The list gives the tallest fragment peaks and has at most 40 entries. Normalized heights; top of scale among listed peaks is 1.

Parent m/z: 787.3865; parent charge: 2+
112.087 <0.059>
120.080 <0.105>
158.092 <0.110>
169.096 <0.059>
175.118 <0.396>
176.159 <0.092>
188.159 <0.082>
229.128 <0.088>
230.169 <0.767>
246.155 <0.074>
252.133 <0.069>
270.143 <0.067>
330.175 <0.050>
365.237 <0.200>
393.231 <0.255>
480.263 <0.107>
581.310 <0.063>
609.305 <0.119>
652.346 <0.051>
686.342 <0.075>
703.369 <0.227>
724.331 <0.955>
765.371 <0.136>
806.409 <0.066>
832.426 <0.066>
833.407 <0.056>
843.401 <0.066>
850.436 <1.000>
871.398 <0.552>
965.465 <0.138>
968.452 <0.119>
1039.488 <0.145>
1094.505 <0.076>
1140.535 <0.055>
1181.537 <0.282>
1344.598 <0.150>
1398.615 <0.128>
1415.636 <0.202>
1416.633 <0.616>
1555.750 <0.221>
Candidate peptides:
1. [+229.1629]-YSEDFPATSTAR: 99%
Calculated monoisotopic mass: 1572.7623 Da | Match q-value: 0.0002 | Protein match: Calx-beta domain-containing protein (NEMVEDRAFT_v1g246781, A7SQL7) | Protein positions: 383-394 | Protein's organism: Nematostella vectensis | Observed mass: 1572.758 Da | Order not fixed by the main ion series: S9-T10
What each peak is: 175.118 y1 | 246.155 y2 | 703.369 y7 | 850.436 y8 | 965.465 y9 | 1094.505 y10 | 1181.537 y11 | 393.231 b1 | 480.263 b2 | 609.305 b3 | 724.331 b4 | 871.398 b5 | 968.452 b6 | 1039.488 b7 | 1140.535 b8 | 158.092 y1-NH3 | 229.128 y2-NH3 | 330.175 y3-NH3 | 686.342 y7-NH3 | 832.426 y8-H2O | 833.407 y8-NH3 | 365.237 a1 | 581.310 a3 | 843.401 a5 | 169.096 int. PA | 252.133 int. PAT-H2O | 270.143 int. PAT | 112.087 imm. R-NH3 | 120.080 imm. F | 230.169 intact tag

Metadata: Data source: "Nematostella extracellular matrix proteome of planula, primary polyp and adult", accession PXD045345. Taxon: Nematostella vectensis. The sample: material: decellularized mesoglea (extracellular matrix). Digestion of the proteins employed trypsin. The instrument was Q Exactive.